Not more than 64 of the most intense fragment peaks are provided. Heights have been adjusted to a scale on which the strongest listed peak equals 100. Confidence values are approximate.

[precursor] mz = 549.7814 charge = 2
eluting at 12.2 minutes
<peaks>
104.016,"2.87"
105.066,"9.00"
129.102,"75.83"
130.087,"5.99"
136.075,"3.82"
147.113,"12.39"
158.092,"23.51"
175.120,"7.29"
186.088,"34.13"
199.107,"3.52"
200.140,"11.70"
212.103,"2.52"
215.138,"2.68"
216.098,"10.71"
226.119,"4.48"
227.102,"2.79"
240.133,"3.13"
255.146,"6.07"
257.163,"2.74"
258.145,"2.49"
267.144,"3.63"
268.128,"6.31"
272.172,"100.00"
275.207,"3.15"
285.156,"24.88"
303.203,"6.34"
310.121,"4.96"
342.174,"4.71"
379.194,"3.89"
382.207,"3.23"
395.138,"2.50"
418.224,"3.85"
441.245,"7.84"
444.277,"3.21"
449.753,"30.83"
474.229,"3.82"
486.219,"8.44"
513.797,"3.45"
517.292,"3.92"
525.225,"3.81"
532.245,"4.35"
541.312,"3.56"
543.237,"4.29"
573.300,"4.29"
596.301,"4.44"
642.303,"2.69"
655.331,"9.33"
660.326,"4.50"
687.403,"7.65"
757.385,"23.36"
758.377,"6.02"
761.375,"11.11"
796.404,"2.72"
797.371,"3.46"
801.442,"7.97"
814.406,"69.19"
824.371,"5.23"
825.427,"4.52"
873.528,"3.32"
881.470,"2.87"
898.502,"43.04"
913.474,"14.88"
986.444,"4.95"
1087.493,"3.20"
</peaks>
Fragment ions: 272.172 y2; 814.406 y8; 186.088 b2; 285.156 b3; 158.092 a2; 757.385 y7; 913.474 y9; 486.219 internal-PSVSD; 175.120 y1; 268.128 b3-NH3; 255.146 y2-NH3; 342.174 b4; 660.326 y6; 573.300 y5; 379.194 y7++; 474.229 y4; 267.144 b3-H2O; 257.163 a3
Call: NAVGPSVSDPR (secure)
Modifications: none; Calculated mass: 1097.5465 Da; Share of listed intensity explained: 49%; Backbone bonds with an ion: 8 of 10; Residues the ladder does not order: N1-A2, S8-D9

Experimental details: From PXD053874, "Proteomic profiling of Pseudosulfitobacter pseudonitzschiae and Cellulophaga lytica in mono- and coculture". Organisms in this study: Cellulophaga lytica and Pseudosulfitobacter pseudonitzschiae. The digest was prepared with trypsin. For these measurements the instrument was Orbitrap Exploris 480 and fragmentation was done by HCD.